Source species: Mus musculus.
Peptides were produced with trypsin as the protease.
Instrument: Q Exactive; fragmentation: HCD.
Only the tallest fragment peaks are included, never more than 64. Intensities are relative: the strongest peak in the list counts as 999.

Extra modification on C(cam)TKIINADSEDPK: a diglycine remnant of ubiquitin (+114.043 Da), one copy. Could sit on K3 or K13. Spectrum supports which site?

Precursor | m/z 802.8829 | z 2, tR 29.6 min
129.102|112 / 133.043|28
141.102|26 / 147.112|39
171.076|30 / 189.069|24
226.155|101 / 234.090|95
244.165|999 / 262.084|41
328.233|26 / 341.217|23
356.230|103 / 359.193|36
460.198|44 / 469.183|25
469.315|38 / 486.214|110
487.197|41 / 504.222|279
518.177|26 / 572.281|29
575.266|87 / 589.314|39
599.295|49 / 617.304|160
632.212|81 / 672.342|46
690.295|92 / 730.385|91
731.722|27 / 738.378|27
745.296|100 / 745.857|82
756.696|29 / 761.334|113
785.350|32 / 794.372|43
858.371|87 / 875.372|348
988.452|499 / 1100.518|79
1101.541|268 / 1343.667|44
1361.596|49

Modification site K3, peptide C(cam)TK(gg)IINADSEDPK. The signal assigned to y(2) at 244.165, b(3) at 504.222 and y(9) at 988.452 is compatible with K3 and not with K13.

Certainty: 99%
Fragment ions:
129.102 y(1)-H2O
133.043 a(1)
147.112 y(1)
226.155 y(2)-H2O
234.090 a(2)
244.165 y(2)
262.084 b(2)
328.233 int. K(gg)I-CO
341.217 int. IIN
356.230 int. K(gg)I
359.193 y(3)
469.315 int. K(gg)II
486.214 b(3)-H2O
487.197 b(3)-NH3
504.222 b(3)
575.266 y(5)
589.314 a(4)
599.295 b(4)-H2O
617.304 b(4)
672.342 y(11)^2
690.295 y(6)
730.385 b(5)
761.334 y(7)
794.372 p-NH3^2
875.372 y(8)
988.452 y(9)
1101.541 y(10)
1343.667 y(11)
1361.596 b(11)